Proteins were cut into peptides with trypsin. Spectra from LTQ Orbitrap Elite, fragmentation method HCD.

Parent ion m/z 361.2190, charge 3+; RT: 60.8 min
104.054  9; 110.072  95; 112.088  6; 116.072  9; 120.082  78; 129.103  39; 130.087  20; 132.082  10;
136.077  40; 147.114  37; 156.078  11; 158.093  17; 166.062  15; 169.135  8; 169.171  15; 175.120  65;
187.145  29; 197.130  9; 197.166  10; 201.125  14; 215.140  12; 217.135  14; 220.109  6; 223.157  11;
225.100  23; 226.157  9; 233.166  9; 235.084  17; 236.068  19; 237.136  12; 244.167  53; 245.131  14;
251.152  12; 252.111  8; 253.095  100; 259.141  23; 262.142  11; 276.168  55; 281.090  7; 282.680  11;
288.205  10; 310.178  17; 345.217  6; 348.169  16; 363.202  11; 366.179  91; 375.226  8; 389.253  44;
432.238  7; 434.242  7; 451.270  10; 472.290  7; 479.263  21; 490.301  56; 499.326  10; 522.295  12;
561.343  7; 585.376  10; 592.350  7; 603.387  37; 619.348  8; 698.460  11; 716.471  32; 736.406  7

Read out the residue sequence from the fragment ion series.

With m/z 361.2190 and charge 3+, the precursor has a neutral mass of 1080.635 Da.

Beginning at water plus a proton (19.018), read the y ions from the C-terminus:
y1 175.120: +156.102 = R
y2 276.168: +101.048 = T
y3 389.253: +113.085 = L/I
y4 490.301: +101.048 = T
y5 603.387: +113.086 = L/I
y6 716.471: +113.084 = L/I
Last y ion to MH+: 365.17 = a gap (residues unknown)

b series, N-terminal end first, starting from the mass of a proton (1.007):
b? 366.179: +365.172 = a gap (residues unknown)
b? 479.263: +113.084 = L/I
b? 592.350: +113.087 = L/I

What the steps support is (365.172 Da)LLTLTR; they leave the rest open. Each L may be isoleucine.

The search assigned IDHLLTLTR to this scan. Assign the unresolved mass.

- IDH: calculated 365.170, observed 365.172
Whole peptide: calculated 1080.629 Da, measured 1080.635.

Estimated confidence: secure, 99%
Marked peaks: internal-DH (253.095), imm(H) (110.072), b3 (366.179), y1 (175.120), y4 (490.301), y2 (276.168), y3 (389.253), y5 (603.387), y6 (716.471), internal-LT-CO (187.145), y2-NH3 (259.141), internal-DH-CO (225.100), b4 (479.263), y1-NH3 (158.093), b3-H2O (348.169), a2 (201.125), internal-LT (215.140), internal-HL (251.152), internal-HL-CO (223.157), y6-H2O (698.460), a4 (451.270), y5-H2O (585.376), internal-LT-H2O (197.130), y4-H2O (472.290), b5 (592.350), imm(R-NH3) (112.088)